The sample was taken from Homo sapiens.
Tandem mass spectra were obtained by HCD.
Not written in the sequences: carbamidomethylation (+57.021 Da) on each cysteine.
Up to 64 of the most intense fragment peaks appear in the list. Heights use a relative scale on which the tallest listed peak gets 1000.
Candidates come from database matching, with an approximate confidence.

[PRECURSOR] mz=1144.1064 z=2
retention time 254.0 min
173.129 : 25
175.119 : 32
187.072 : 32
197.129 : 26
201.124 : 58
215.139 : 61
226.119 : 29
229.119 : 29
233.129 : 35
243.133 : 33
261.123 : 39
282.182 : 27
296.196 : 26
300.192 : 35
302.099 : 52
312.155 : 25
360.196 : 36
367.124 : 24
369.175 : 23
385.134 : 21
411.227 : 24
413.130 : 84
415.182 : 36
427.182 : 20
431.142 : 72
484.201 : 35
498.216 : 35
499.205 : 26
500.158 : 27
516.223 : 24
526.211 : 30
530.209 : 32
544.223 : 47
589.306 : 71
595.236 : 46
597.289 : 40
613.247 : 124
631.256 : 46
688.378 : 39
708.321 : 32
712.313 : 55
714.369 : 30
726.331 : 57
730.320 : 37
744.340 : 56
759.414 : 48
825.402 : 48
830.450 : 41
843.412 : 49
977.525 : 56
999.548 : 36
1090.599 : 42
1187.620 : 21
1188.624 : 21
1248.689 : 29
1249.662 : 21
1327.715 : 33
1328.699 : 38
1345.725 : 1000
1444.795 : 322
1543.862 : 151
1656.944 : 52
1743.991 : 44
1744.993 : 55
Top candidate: EDADLSLVVPSALFAAVGTAGQR, 99%
Modifications: none | Calculated mass: 2286.1856 Da | Precursor error: +5.5 ppm | Explained intensity: 78% | Cleavages seen: 15 of 22 | Protein: Alpha-aminoadipic semialdehyde dehydrogenase (ALDH7A1, P49419) | Location: 307-329 | Observed mass: 2286.198 Da | Residues whose order the peaks leave open: E1-D4, S11-A12, G18-A20, G21-Q22
Ion assignments: 173.129 internal-LS-CO | 175.119 y1 | 187.072 internal-DA | 197.129 internal-VP | 201.124 internal-LS | 229.119 internal-DL | 282.182 internal-SLV-H2O | 296.196 internal-VVP | 300.192 internal-SLV | 302.099 internal-DAD | 360.196 y3 | 413.130 b4-H2O | 415.182 internal-DADL | 431.142 b4 | 526.211 b5-H2O | 544.223 b5 | 589.306 y6 | 613.247 b6-H2O | 631.256 b6 | 688.378 y7 | 726.331 b7-H2O | 744.340 b7 | 759.414 y8 | 825.402 b8-H2O | 830.450 y9 | 843.412 b8 | 977.525 y10 | 1090.599 y11 | 1248.689 y13 | 1327.715 y14-H2O | 1328.699 y14-NH3 | 1345.725 y14 | 1444.795 y15 | 1543.862 y16 | 1656.944 y17 | 1743.991 y18 | 1744.993 y18 13C